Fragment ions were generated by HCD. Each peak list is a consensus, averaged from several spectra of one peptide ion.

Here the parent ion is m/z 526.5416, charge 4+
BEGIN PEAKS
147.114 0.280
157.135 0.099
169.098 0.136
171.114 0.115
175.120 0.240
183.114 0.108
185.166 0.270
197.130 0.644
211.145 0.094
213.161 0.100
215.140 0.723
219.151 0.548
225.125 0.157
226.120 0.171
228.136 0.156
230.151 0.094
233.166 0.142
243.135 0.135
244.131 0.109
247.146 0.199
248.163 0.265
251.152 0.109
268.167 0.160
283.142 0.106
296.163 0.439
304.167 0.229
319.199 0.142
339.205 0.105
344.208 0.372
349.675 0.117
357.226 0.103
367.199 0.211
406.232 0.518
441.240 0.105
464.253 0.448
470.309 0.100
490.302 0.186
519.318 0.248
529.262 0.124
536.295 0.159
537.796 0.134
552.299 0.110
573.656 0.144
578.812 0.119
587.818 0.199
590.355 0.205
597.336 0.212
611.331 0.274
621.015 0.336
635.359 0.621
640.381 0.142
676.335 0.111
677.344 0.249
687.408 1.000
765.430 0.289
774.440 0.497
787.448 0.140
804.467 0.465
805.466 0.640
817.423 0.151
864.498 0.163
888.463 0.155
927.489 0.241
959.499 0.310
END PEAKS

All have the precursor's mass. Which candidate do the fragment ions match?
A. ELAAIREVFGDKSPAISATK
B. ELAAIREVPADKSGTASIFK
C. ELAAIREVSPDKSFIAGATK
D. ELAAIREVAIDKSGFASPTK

The answer is ELAAIREVFGDKSPAISATK, option A. The number of matched b and y ions is 15 for A, 6 for B, 9 for C and 7 for D.

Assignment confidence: near certain, 99%
Explained peaks: 147.11: y(1), 169.10: int(PA), 215.14: a(2), 219.15: int(VF-CO), 225.13: b(2)-H2O, 230.15: y(2)-H2O, 243.14: b(2), 244.13: int(DK), 247.15: int(VF), 248.16: y(2), 296.16: b(3)-H2O, 304.17: int(VFG), 319.20: y(3), 344.21: y(7)^2+, 367.20: b(4)-H2O, 406.23: y(4), 519.32: y(5), 537.80: y(11)^2+, 573.66: y(16)^3+, 590.36: y(6), 597.34: y(17)^3+, 611.33: y(12)^2+, 621.02: y(18)^3+, 687.41: y(7), 765.43: b(7)-H2O, 774.44: y(8), 864.50: b(8)-H2O